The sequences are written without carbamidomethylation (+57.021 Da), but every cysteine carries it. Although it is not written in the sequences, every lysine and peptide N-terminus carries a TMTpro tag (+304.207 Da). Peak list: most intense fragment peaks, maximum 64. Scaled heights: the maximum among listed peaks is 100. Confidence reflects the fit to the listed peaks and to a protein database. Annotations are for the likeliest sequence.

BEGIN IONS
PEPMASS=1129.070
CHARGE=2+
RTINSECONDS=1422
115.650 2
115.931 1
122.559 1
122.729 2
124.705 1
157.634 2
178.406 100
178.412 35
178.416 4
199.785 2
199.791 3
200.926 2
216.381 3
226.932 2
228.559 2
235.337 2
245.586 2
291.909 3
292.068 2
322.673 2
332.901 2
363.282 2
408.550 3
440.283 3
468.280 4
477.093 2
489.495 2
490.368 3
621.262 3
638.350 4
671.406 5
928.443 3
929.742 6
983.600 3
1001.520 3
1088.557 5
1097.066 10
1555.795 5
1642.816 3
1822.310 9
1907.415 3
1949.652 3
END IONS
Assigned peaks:
440.283 → a1
468.280 → b1
638.350 → b3-CH4SO
671.406 → y3
928.443 → b5
1001.520 → y6
1088.557 → y7
1097.066 → p-CH4SO²⁺
1555.795 → y11
1642.816 → y12
Ranked matches:
- YM[Oxidation]SPEQISSQDYGK (prob. 0.90)
Modified residues: oxidation on M2 | Bond coverage: 7 of 13 | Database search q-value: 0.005 | Organism: Homo sapiens | Observed mass: 2256.125 Da

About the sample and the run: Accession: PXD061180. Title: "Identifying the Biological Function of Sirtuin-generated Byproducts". Sample organism: Homo sapiens. Sample conditions: strain: HCT116; material: cell lysate; extract: soluble fraction after 48-58 °C heat gradient; multiplexed treatments: water control, O-acetyl-ADP-ribose, ADP-ribose, nicotinamide, NAD, AMP (1 mM each). The proteins underwent trypsin digestion. Instrument: Orbitrap Fusion Lumos (fragmentation by HCD).